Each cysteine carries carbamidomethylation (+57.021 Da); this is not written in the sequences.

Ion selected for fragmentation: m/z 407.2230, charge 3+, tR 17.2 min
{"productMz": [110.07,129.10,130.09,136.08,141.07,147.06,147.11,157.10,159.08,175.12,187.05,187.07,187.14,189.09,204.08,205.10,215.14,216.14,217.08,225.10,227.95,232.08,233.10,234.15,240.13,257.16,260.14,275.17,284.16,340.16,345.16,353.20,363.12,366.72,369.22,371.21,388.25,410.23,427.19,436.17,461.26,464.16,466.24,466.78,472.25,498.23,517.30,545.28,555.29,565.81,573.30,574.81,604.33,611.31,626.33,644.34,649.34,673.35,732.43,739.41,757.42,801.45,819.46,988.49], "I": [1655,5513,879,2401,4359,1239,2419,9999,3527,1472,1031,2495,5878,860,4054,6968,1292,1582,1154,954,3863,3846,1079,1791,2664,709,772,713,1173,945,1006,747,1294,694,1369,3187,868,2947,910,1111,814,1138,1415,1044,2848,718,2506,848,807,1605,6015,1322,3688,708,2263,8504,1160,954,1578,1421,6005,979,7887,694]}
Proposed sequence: ADTISKSELQK, firm
Modifications: none; Calculated monoisotopic mass: 1218.6456 Da; Precursor error: +1.3 ppm; Backbone bonds with an ion: 10 of 10; From protein: Septin-10 (Septin10, Q8C650); Location: 183-193; Protein's organism: Mus musculus; Neutral mass: 1218.647 Da; Order not shown by the fragments: none
Peak assignments:
129.10 y1-H2O
130.09 y1-NH3
147.11 y1
159.08 a2
187.07 b2
257.16 y2-H2O
275.17 y2
366.72 y6++
388.25 y3
410.23 y7++
466.78 y8++
517.30 y4
565.81 y10-H2O++
574.81 y10++
604.33 y5
732.43 y6
801.45 y7-H2O
819.46 y7

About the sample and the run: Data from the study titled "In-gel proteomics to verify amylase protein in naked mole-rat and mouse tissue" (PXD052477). The study covers Mus musculus and Heterocephalus glaber. Experimental condition: extract: in-gel tryptic digest. The peptides come from proteins digested with trypsin. MS/MS on Orbitrap Exploris 480, fragmentation by HCD.